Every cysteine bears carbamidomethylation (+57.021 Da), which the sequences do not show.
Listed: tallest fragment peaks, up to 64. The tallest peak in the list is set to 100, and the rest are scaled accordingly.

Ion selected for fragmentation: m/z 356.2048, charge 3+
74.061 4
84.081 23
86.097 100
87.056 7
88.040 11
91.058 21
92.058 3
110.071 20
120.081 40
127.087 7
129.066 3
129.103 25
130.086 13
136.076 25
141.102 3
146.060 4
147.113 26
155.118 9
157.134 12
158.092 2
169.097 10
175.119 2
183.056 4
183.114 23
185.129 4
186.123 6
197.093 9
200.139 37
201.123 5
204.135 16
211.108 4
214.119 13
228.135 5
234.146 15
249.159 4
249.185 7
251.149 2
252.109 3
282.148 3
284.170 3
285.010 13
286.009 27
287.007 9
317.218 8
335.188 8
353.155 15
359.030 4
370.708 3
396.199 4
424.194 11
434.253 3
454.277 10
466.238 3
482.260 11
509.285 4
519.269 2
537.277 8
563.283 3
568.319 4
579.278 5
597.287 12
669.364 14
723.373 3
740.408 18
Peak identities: y1 147.113; y1(2+) 74.061; y2 204.135; y3 317.218; y4 454.277; y5 568.319; y6 669.364; y6(2+) 335.188; y7 740.408; y7(2+) 370.708; b2 214.119; y1-H2O 129.103; y1-NH3 130.086; y7-NH3 723.373; b2-NH3 197.093; b5-NH3 482.260; a2 186.123; int. TNH 353.155; int. ATNH 424.194; int. TNHI 466.238; immonium K-NH3 84.081; immonium L/I 86.097; immonium N 87.056; immonium H 110.071
Candidate peptides:
1. VNLATNHIGK (0.99)
PTMs: none | Molecular formula: C46H79N15O14 | Precursor mass error: -0.5 ppm | Intensity explained: 50% | Measured neutral mass: 1065.593 Da

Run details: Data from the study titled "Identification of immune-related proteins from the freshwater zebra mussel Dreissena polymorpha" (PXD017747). Sample species: Dreissena polymorpha. Hemolymph centrifuged into hemocytes (Tri-reagent extraction) and plasma (acetone precipitation); short SDS-PAGE migration, single band, trypsin digestion; nanoLC C18 90 min gradient, Q Exactive HF data-dependent Top20, spectral counting. Proteins were proteolysed with trypsin. Acquisition was done on Q Exactive HF.